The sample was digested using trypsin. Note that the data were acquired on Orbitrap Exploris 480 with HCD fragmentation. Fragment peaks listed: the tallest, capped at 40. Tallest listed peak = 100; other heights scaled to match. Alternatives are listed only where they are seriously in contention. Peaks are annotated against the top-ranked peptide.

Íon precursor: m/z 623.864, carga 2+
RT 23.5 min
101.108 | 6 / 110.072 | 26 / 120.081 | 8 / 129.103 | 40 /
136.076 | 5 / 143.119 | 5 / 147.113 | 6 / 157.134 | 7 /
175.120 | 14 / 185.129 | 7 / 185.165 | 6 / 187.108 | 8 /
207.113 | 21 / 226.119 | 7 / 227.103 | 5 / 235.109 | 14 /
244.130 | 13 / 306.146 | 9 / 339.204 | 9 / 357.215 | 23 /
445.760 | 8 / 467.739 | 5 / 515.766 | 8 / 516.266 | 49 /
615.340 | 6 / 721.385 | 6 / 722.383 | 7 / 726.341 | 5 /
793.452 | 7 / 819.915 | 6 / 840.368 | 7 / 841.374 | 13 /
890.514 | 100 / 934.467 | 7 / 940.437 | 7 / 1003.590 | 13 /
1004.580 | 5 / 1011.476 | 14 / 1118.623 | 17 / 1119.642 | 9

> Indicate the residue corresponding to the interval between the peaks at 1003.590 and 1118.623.
The spacing of 115.033 matches aspartate (D), whose residue mass is 115.027.

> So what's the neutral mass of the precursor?
First m/z − 1.00728, then × 2: 1245.713 Da.

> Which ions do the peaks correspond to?
175.120 y1
793.452 y6
890.514 y7
445.760 y7^2
1003.590 y8
1118.623 y9
244.130 b2
357.215 b3
226.119 b2-H2O
227.103 b2-NH3
339.204 b3-H2O
101.108 a1
136.076 Imm-Y

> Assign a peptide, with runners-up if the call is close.
KDIPYQTLIR
Assignment confidence: high

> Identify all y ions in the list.
y1, y6, y7, y8 and y9.

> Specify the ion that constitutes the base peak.
It is y7 at m/z 890.514: the last 7 residues (PYQTLIR), charge 1+.

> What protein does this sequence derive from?
Uncharacterized protein (GFC01_09490, A0A6N7ISK4, Desulfofundulus thermobenzoicus), residues 83 to 92.

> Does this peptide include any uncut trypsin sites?
The missed-cleavage count is 1, with no cut after K1.